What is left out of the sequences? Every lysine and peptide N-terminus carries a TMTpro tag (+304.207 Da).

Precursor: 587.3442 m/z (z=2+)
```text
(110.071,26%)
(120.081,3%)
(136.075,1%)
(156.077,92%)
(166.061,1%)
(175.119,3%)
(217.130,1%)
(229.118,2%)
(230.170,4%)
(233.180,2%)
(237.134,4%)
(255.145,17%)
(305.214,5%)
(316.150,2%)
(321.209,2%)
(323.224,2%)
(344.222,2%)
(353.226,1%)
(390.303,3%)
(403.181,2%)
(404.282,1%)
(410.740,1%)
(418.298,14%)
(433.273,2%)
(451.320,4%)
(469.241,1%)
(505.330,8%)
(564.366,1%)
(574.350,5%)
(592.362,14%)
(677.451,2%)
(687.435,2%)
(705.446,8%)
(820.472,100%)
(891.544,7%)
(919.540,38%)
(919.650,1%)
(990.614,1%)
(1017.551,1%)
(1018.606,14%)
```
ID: LSSLDVVH
Match confidence: 99%
Runners-up: nothing close
Modifications: only the fixed ones
Calculated mass: 1172.6726 Da
Matched intensity: 92%
Cleavages seen: 7 of 7
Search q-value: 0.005
Organism: Mus musculus
Neutral mass: 1172.674 Da
Peak annotations: 156.077 = y1, 255.145 = y2, 469.241 = y4, 418.298 = b1, 505.330 = b2, 592.362 = b3, 705.446 = b4, 820.472 = b5, 919.540 = b6, 1018.606 = b7, 237.134 = y2-H2O, 574.350 = b3-H2O, 687.435 = b4-H2O, 390.303 = a1, 564.366 = a3, 677.451 = a4, 891.544 = a6, 990.614 = a7, 229.118 = internal LD, 316.150 = internal SLD, 403.181 = internal SSLD, 110.071 = immonium H, 305.214 = cleaved tag

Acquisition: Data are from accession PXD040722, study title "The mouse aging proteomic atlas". Species: Mus musculus. Experimental condition: strain: C57BL/6J; genotype: wild type; mixed in run: ages 6, 15, 24 and 30 months. Protein digestion was performed with trypsin. Mass spectrometer: Orbitrap Fusion Lumos.